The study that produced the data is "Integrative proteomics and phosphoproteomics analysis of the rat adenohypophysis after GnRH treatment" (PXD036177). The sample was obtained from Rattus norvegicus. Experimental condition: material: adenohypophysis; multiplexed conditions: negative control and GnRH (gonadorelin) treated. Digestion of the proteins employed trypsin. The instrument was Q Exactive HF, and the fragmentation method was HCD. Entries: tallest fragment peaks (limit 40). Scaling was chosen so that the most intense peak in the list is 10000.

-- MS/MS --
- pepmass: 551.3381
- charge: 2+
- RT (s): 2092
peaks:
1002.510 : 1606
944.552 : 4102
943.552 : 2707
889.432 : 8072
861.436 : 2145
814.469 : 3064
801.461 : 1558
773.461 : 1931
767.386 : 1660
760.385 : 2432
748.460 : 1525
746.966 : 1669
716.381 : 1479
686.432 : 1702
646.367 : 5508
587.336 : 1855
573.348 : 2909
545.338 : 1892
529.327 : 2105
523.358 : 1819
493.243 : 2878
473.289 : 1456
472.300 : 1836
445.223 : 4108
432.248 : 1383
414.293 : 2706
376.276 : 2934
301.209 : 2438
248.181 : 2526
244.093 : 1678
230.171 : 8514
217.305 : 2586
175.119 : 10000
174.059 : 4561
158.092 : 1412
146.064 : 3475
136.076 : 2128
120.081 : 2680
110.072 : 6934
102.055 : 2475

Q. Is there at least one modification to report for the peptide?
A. Yes. Present: a TMT 6/10/11-plex tag on the N-terminus.

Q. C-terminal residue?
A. The residue is arginine (R).

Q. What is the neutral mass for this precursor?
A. 1100.662 Da = 2 × (m/z − 1.00728).

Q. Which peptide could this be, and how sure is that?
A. (+229.16)-AMITPALR, 99%

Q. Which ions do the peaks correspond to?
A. {"158.092": "y1-17", "175.119": "y1", "230.171": "tag ion", "301.209": "b1", "432.248": "b2", "545.338": "b3", "801.461": "y7", "814.469": "b6"}

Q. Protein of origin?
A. tRNA 4-demethylwyosine synthase (AdoMet-dependent) (Tyw1, A0ABZ3NNP0), residues 454 to 461; the same sequence is also encoded elsewhere (other genes: 1).

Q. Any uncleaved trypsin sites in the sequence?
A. Missed cleavages: none.